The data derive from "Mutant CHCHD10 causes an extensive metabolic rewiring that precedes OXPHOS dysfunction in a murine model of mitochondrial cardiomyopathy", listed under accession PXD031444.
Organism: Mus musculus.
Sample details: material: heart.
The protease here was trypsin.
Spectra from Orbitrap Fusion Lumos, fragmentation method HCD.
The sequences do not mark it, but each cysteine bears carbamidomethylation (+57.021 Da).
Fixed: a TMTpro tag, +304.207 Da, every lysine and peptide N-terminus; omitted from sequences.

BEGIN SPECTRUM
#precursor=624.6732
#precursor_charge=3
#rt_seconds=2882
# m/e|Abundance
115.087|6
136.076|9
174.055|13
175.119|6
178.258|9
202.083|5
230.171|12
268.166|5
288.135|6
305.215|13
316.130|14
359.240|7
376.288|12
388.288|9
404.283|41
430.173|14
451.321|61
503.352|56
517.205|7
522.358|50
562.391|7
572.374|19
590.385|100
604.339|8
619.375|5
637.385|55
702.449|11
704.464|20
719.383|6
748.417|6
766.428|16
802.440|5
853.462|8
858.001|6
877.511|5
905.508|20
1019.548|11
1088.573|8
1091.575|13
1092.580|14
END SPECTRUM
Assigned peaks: 202.08 (NS internal), 288.14 (PW[+31.9898]-CO internal), 305.22 (cleaved tag), 316.13 (PW[+31.9898] internal), 376.29 (a1), 404.28 (b1), 430.17 (PW[+31.9898]N internal), 451.32 (y1), 503.35 (b2), 517.21 (SPW[+31.9898]N internal), 522.36 (y2), 562.39 (a3), 572.37 (b3-H2O), 590.39 (b3), 619.38 (y3-H2O), 637.39 (y3), 748.42 (y4-H2O), 766.43 (y4), 853.46 (y5), 877.51 (a5), 905.51 (b5), 1019.55 (b6), 1088.57 (b7-H2O)
Match: VVSPW[+31.9898]NSEDAK
Est. probability: 90%
Elemental formula: C70[13C]14H132N16[15N]4O27
Theoretical neutral mass: 1870.9922 Da
Explained intensity: 77%
Protein match: Pyruvate dehydrogenase E1 component subunit beta, mitochondrial (Pdhb, Q9D051)
Species: Mus musculus